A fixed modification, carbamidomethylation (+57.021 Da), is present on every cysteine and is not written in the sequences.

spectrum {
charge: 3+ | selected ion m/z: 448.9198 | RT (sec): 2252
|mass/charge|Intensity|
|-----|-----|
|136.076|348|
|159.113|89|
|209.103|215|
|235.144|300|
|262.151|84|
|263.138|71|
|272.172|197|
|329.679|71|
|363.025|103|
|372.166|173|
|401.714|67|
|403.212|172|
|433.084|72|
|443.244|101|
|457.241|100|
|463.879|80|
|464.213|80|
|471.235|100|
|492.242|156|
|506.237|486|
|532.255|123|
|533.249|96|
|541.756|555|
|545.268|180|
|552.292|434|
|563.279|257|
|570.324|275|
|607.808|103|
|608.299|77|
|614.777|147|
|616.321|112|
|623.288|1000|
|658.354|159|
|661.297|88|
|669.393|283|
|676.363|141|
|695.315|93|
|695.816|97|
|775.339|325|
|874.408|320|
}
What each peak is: 262.151 (y2 +SR), 492.242 (y4 +TE), 563.279 (y5 +A), 676.363 (y6 +I), 457.241 (b4), 570.324 (b5 +I), 669.393 (b6 +V), 545.268 (y5-H2O), 658.354 (y6-H2O), 329.679 (y6-H2O(2+)), 443.244 (precursor-NH3(3+))
Proposed peptide: KAQEIVIATESR, probability 0.99
Modifications: none
Chemical formula: C57H101N17O20
Precursor mass error: -2.5 ppm
Explained intensity: 23%
Protein: Pre-mRNA-splicing factor prp12 (prp12, Q9UTT2)
Species: Schizosaccharomyces pombe
Order not fixed by the main ion series: K1-E4, T9-E10, S11-R12
Probable second peptide in the scan: VYAHVNEEMPR/3 at m/z 448.88, with 263.138 (b2), 272.172 (y2), 403.212 (y3), 471.235 (b4), 532.255 (y4), 661.297 (y5), 775.339 (y6), 874.408 (y7)

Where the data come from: Organism(s): Schizosaccharomyces pombe. The study asks which proteins associate with the essential fission yeast G-patch protein Cwf28, to place it within the spliceosome. Native Cwf28-containing complexes were isolated by tandem affinity purification from a TAP-tagged strain and identified by LC-MS/MS. Two biological replicates were each measured in technical duplicate, with no control pulldown. The sample: strain: h- cwf28-TAP::KanMX4; genotype: Cwf28 C-terminally TAP-tagged; material: tandem affinity purification eluate from cells; treatment: bait: Cwf28-TAP; medium: YE + 5S, 32 °C; extract: tandem affinity purification, tryptic digest. Proteolysis was carried out with trypsin. Instrument: LTQ Orbitrap Elite, HCD.